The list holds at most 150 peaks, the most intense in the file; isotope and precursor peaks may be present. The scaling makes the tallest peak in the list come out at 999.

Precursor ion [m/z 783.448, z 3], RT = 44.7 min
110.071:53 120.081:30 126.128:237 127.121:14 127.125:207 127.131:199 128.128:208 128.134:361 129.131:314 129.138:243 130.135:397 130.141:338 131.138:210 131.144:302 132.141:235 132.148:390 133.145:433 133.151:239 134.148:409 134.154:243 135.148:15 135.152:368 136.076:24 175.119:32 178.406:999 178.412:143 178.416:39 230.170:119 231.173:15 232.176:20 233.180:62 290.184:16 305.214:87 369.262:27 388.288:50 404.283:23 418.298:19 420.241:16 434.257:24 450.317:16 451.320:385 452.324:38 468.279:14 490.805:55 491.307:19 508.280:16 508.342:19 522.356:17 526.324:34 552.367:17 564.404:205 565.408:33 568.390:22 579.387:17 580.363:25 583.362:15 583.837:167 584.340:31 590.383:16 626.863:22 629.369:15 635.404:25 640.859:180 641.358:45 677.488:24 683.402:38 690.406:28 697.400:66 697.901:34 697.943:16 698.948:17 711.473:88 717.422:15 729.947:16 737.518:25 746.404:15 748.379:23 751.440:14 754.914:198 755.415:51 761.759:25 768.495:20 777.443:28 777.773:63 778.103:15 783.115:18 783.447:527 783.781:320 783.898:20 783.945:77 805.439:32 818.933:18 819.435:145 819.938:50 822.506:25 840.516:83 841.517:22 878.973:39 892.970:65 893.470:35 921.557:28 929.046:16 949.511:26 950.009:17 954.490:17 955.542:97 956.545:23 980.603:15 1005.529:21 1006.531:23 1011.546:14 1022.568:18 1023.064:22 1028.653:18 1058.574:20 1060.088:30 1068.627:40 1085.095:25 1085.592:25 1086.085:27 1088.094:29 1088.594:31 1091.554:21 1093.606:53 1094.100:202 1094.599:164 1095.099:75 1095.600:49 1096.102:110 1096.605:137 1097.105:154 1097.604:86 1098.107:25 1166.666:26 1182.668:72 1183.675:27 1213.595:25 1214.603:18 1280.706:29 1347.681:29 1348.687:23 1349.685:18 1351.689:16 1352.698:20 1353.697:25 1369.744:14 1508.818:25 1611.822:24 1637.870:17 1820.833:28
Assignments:
451.320,y(1) +K[TMTpro]
564.404,y(2) +L
711.473,y(3) +F
840.516,y(4) +E
955.542,y(5) +D
1068.627,y(6) +L
1182.668,y(7) +N
1611.822,y(12)
737.518,b(1) +[TMTpro]-K[TMTpro]
369.262,b(1)²⁺
980.603,b(4) +GGE
490.805,b(4)²⁺
526.324,b(5)²⁺ +A
1166.666,b(6) +D
583.837,b(6)²⁺
1280.706,b(7) +N
640.859,b(7)²⁺
697.400,b(8)²⁺ +L
1508.818,b(9) +D
754.914,b(9)²⁺
1637.870,b(10) +E
819.435,b(10)²⁺
892.970,b(11)²⁺ +F
949.511,b(12)²⁺ +L
822.506,y(4)-H2O
746.404,b(9)-NH3²⁺
777.443,precursor-H2O³⁺
777.773,precursor-NH3³⁺
783.447,precursor³⁺
120.081,imm. F
305.214,cleaved tag
126.128,tag reporter
127.121,tag reporter
127.125,tag reporter
127.131,tag reporter
128.128,tag reporter
128.134,tag reporter
129.131,tag reporter
129.138,tag reporter
130.135,tag reporter
130.141,tag reporter
131.138,tag reporter
131.144,tag reporter
132.141,tag reporter
132.148,tag reporter
133.145,tag reporter
133.151,tag reporter
134.148,tag reporter
134.154,tag reporter
135.148,tag reporter
135.152,tag reporter
452.324,y(1) 13C
491.307,b(4)²⁺ 13C
565.408,y(2) 13C
584.340,b(6)²⁺ 13C
641.358,b(7)²⁺ 13C
697.901,b(8)²⁺ 13C
755.415,b(9)²⁺ 13C
778.103,precursor-NH3³⁺ 13C
783.781,precursor³⁺ 13C
819.938,b(10)²⁺ 13C
841.517,y(4) 13C
893.470,b(11)²⁺ 13C
950.009,b(12)²⁺ 13C
956.545,y(5) 13C
1183.675,y(7) 13C
Suggested sequence: [TMTpro]-K[TMTpro]GGEADNLDEFLK[TMTpro]
Certainty: 99%
Lower-ranked matches: -
Elemental formula: C86[13C]21H173N19[15N]6O32 | Share of listed intensity explained: 69% | Cleavages seen: 10 of 12 | Source protein: Double-strand-break repair protein rad21 homolog (RAD21, O60216) | Position in protein: 406-418 | Neutral mass: 2347.322 Da

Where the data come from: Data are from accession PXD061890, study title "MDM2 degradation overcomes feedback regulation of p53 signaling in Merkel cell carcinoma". Material from Homo sapiens was analysed. Peptides were produced with trypsin as the protease. Precursors were fragmented using HCD; instrument: Orbitrap Fusion Lumos.